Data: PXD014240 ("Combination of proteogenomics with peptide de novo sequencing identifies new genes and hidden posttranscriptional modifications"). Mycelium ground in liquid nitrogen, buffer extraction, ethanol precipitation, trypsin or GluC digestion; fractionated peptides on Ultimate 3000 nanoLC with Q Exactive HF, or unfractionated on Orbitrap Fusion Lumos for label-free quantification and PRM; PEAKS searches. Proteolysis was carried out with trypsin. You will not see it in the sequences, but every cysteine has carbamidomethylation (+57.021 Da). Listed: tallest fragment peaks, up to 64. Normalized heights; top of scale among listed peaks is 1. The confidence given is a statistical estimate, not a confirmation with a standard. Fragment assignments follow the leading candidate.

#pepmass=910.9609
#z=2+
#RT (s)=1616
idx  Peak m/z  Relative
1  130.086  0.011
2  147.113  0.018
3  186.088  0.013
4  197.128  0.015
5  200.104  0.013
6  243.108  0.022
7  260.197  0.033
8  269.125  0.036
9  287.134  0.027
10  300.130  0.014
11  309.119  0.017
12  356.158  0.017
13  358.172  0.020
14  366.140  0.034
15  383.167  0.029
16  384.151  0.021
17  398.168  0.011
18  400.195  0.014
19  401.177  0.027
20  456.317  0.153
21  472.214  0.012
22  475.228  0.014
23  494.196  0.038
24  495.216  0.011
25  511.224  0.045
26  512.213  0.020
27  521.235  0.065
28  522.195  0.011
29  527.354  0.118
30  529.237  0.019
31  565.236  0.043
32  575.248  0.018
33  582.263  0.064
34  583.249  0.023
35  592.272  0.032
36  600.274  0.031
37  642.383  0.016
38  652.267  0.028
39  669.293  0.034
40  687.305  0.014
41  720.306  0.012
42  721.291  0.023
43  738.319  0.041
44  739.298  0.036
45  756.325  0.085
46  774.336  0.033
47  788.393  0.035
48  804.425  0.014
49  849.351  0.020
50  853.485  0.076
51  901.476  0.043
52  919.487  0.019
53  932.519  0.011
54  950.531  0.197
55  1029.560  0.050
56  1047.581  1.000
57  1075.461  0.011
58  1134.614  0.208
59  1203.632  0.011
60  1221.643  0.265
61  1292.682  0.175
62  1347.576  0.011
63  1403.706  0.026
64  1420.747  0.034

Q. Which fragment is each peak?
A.
y1 +K	147.11
y2 +I	260.20
y4 +PV	456.32
y5 +A	527.35
y6 +D	642.38
y8 +PN	853.49
y9 +P	950.53
y10 +P	1047.58
y11 +S	1134.61
y12 +S	1221.64
y13 +A	1292.68
y14 +Q	1420.75
b3 +GGQ	243.11
b4 +G	300.13
b5 +T	401.18
b6 +Q	529.24
b7 +A	600.27
b8 +S	687.31
b9 +S	774.34
y1-NH3	130.09
y9-H2O	932.52
y12-H2O	1203.63
y14-NH3	1403.71
b5-H2O	383.17
b5-NH3	384.15
b6-H2O	511.22
b6-NH3	512.21
b7-H2O	582.26
b7-NH3	583.25
b8-H2O	669.29
b9-H2O	756.33
int(GQ)	186.09
int(PV)	197.13
int(QA)	200.10
int(QGT-H2O)	269.13
int(QGT)	287.13
int(GTQA)	358.17
int(PNDA)	398.17
int(PPNDA)	495.22
int(PPPND)	521.24
int(PPPNDA)	592.27

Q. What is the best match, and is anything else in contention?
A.
#1 GGQGTQASSPPPNDAPVIK	99%

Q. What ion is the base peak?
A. m/z 1047.581 is y10: the last 10 residues (PPPNDAPVIK), charge 1+.

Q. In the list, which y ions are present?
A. y1, y2, y4, y5, y6, y8, y9, y10, y11, y12, y13 and y14.